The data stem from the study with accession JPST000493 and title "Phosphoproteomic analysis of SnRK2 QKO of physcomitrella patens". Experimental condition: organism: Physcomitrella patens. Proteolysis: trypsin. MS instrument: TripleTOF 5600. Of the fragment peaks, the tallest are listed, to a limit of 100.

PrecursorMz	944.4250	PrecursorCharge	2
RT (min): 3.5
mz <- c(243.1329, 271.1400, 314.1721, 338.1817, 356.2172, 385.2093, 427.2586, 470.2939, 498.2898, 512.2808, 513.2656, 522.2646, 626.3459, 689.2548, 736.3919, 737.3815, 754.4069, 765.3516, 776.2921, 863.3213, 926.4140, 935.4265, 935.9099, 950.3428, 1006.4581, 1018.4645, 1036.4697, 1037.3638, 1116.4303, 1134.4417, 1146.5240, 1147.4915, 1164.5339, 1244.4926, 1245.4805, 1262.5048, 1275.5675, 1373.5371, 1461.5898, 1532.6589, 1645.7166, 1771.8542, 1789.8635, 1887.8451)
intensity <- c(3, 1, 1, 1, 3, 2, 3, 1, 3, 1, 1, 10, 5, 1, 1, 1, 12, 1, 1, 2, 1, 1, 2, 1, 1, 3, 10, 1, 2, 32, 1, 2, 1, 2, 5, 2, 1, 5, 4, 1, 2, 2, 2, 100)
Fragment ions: y2 +YR = 338.1817; y4 +PS = 522.2646; y5 +S[Phospho] = 689.2548; y6 +S = 776.2921; y7 +S = 863.3213; y8 +S = 950.3428; y10 +PS = 1134.4417; y11 +Q = 1262.5048; y13 +AQ = 1461.5898; y15 +LA = 1645.7166; b2 +LE = 243.1329; b3 +L = 356.2172; b4 +A = 427.2586; b5 +A = 498.2898; b6 +Q = 626.3459; b7 +Q = 754.4069; y7-98 = 765.3516; y10-98 = 1036.4697; y10-18 = 1116.4303; y11-98 = 1164.5339; y11-18 = 1244.4926; y11-17 = 1245.4805; y12-17 = 1373.5371; b7-18 = 736.3919; b7-17 = 737.3815; a5 = 470.2939; prec-18^2 = 935.4265; prec-17^2 = 935.9099; prec = 1887.8451; internal-AAQ = 271.1400; internal-ELA = 314.1721; internal-ELAA = 385.2093
Best match: LELAAQQPSSSSS[Phospho]PSYR
How sure: 0.95
Modified residues: phosphorylation on S13; Molecular formula: C76H123N22O32P; Theoretical neutral mass: 1886.8411 Da; Error: -3.0 ppm; Cleavages seen: 12 of 16; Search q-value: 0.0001; Precursor neutral mass: 1886.835 Da